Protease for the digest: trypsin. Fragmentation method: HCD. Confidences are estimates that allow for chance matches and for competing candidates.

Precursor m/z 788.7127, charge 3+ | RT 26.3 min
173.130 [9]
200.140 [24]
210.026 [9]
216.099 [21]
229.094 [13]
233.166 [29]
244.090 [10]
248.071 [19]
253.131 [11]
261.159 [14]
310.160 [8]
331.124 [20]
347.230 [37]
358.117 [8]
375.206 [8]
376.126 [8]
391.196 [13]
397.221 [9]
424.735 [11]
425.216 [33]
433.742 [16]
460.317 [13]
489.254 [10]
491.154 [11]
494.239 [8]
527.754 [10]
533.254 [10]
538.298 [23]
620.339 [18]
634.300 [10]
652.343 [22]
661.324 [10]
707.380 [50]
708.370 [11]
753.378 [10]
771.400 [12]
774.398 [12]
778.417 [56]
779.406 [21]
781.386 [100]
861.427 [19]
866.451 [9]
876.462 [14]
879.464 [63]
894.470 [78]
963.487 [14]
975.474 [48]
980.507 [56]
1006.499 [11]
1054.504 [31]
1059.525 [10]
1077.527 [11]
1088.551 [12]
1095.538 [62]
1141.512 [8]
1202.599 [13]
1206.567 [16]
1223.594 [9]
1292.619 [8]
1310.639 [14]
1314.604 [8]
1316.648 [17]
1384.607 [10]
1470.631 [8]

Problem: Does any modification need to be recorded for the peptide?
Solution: Yes (carbamidomethylation on C9 and carbamidomethylation on C17).

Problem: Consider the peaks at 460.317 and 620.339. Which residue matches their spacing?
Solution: The difference is 160.022, which corresponds to cysteine (C) with carbamidomethylation, residue mass 160.031.

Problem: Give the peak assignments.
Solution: 216.099 [internal-SQ], 248.071 [internal-C[+57.0215]S], 331.124 [internal-SQD], 347.230 [y(3)], 391.196 [b(7) 2+], 397.221 [a(4)], 425.216 [b(4)], 460.317 [y(4)], 491.154 [internal-C[+57.0215]SQD], 494.239 [internal-HINE], 527.754 [b(9) 2+], 538.298 [b(5)], 620.339 [y(5)], 652.343 [b(6)], 707.380 [y(6)], 778.417 [y(7)], 781.386 [b(7)], 876.462 [b(8)-H2O], 879.464 [y(8)], 894.470 [b(8)], 963.487 [y(9)-NH3], 980.507 [y(9)], 1054.504 [b(9)], 1077.527 [y(10)-H2O], 1095.538 [y(10)], 1206.567 [y(11)-NH3], 1223.594 [y(11)], 1292.619 [y(12)-H2O], 1310.639 [y(12)], 1384.607 [b(12)]

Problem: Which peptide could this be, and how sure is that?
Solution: TSVHINEIC[+57.0215]SQDTTASC[+57.0215]ISIK, 0.99
Another precursor seems to contribute: FLNNINSLQEQEK (2+, m/z 788.90): 261.159 [b(2)], 375.206 [b(3)], 533.254 [y(4)], 774.398 [y(6)], 975.474 [y(8)], 1202.599 [y(10)], 1316.648 [y(11)]